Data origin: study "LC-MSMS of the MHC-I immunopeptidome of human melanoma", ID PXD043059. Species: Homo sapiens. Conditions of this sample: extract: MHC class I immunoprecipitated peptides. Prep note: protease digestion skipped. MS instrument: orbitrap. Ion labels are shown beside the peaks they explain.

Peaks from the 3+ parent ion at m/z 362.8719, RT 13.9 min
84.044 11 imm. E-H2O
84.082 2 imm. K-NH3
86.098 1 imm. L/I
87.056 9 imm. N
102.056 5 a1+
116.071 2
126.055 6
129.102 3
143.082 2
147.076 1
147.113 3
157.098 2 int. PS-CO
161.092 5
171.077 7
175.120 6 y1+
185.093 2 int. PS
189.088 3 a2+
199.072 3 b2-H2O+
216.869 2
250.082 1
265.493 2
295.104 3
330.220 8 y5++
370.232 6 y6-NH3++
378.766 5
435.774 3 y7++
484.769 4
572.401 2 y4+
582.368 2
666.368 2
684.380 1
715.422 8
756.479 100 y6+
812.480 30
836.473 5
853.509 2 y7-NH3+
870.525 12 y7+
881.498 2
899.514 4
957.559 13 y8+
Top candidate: ESNPSIRKR
Match probability: 0.99
Modifications: none
Molecular formula: C44H79N17O15
Calculated monoisotopic mass: 1085.5942 Da
Share of listed intensity explained: 66%
Cleavages seen: 6 of 8
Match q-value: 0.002
Source protein: Nuclear respiratory factor 1 (NRF1, Q16656)
Organism: Homo sapiens
Residues whose order the peaks leave open: I6-K8